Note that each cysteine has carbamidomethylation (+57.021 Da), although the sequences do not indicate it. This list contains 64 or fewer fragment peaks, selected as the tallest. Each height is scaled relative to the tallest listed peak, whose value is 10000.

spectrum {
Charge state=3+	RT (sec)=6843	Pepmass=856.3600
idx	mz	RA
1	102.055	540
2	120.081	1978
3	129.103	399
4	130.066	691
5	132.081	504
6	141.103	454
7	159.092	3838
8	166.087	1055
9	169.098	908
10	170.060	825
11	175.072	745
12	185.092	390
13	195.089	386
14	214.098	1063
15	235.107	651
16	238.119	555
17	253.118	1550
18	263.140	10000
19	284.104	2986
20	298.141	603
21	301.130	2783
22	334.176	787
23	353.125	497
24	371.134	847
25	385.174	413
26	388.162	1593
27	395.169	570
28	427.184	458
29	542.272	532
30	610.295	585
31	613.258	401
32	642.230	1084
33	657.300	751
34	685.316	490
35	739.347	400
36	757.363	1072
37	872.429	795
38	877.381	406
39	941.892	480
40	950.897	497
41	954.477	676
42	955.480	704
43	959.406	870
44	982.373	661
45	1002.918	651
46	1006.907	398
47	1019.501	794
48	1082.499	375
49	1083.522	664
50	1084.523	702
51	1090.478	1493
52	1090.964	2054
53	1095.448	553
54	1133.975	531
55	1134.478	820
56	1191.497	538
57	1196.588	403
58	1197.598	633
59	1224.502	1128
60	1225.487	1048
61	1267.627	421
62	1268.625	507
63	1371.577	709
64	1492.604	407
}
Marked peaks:
166.087 y1
263.140 y2
334.176 y3
542.272 y5
657.300 y6
872.429 y8
1019.501 y9
877.381 y16^2+
941.892 y17^2+
1090.478 y20^2+
1133.975 y21^2+
301.130 b2
388.162 b3
284.104 b2-NH3
371.134 b3-NH3
141.103 int. PA-CO
169.098 int. PA
175.072 int. SS
185.092 int. SP
235.107 int. FS
298.141 int. PAE
385.174 int. SPAE
395.169 int. N(deam)HAA
427.184 int. PAEE
102.055 Imm-E
120.081 Imm-F
159.092 Imm-W
1134.478 y21^2+ M+1
Interpretation: WNSPAEEGSSDCEVFSKN(deam)HAAPF
Match confidence: fairly confident
Close rivals: none close
Modifications: deamidation on N18
Chemical formula: C111H155N29O40S
Error: -4.9 ppm
Cleavages seen: 11 of 22
From protein: Heat shock 70 kDa protein 4 (HSPA4, P34932)
Protein's organism: Homo sapiens
Stretches of unproven order: W1-N2, P4-E6, G8-V14, S16-K17, H19-A20

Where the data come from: Sample organism: Homo sapiens. Conditions of this sample: material: cell line. For these spectra the fragmentation method was HCD.